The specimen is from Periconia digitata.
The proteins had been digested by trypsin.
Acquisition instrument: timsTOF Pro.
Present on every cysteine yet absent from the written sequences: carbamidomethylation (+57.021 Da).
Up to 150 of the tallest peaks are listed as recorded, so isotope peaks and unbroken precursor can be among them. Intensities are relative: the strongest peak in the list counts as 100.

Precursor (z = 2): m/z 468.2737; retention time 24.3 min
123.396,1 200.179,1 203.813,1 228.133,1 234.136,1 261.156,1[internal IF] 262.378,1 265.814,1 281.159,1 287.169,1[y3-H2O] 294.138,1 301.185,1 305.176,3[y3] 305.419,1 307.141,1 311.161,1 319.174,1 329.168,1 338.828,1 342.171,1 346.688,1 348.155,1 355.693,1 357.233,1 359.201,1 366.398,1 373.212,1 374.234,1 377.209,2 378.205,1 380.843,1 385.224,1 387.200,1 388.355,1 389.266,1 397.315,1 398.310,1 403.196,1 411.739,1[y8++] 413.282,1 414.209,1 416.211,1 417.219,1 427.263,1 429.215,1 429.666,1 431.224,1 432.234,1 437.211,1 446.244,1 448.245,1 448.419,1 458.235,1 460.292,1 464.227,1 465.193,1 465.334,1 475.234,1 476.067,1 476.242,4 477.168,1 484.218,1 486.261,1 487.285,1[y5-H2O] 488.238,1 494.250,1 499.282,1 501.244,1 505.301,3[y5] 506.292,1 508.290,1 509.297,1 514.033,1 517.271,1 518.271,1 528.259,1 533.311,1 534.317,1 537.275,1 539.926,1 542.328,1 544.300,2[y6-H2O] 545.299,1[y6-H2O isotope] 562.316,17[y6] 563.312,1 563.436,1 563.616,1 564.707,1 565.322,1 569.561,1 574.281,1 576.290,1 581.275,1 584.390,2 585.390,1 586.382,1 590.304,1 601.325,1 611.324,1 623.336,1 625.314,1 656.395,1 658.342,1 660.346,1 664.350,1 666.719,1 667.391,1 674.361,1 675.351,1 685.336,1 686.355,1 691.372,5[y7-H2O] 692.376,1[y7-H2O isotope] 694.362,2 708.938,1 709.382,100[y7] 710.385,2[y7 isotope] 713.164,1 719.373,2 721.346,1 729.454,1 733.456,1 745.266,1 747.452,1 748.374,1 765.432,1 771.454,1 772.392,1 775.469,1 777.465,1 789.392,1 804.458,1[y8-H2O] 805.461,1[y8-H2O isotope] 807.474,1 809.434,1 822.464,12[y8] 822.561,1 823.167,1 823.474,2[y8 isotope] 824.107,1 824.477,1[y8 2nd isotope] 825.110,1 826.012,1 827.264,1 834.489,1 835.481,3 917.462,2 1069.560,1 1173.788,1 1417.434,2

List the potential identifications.
LIFGTVASK
Match confidence: almost certain
Runners-up: none close

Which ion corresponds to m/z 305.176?
At m/z 305.176 the ion is y3, which denotes the last 3 residues (ASK), charge 1+.

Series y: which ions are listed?
y3, y5, y6, y7 and y8.